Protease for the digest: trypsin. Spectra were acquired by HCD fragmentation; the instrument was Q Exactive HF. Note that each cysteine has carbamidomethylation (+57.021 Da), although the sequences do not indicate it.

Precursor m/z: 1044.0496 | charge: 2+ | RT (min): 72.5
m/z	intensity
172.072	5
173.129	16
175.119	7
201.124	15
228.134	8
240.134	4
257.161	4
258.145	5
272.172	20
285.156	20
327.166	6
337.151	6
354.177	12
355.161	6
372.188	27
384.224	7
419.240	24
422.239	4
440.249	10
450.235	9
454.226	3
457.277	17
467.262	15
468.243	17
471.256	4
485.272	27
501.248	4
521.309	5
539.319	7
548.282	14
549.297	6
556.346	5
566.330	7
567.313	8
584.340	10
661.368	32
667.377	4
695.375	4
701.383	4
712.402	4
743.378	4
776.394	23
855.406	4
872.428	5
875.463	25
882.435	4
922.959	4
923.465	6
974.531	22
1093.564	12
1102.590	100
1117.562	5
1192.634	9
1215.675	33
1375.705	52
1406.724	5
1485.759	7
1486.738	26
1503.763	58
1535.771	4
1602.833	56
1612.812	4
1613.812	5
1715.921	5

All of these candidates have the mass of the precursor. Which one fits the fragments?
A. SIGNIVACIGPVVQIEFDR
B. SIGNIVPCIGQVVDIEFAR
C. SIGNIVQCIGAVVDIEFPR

The answer is SIGNIVQCIGAVVDIEFPR, option C. In terms of matched b and y ions, the counts are 10 for A, 10 for B and 21 for C.

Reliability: 99%
Fragment annotation:
y10+	1102.590
y13+	1503.763
y14+	1602.833
y12+	1375.705
y11+	1215.675
y5+	661.368
b5+	485.272
b4+	372.188
y13-NH3+	1486.738
y7+	875.463
y3+	419.240
y6+	776.394
y8+	974.531
y2+	272.172
int. IGN	285.156
b5-NH3+	468.243
a5+	457.277
a2+	173.129
b5-H2O+	467.262
b2+	201.124
y4+	548.282
b4-H2O+	354.177
b6+	584.340
b6-NH3+	567.313
int. NI	228.134
b6-H2O+	566.330
y13-H2O+	1485.759
int. GNIV	384.224
y1+	175.119
b4-NH3+	355.161
int. GN	172.072
b8+	872.428
y15+	1715.921
a6+	556.346
b3+	258.145
b7-NH3+	695.375
b7+	712.402
b8-NH3+	855.406
int. IVQC	501.248
y13-H2O++	743.378
b3-H2O+	240.134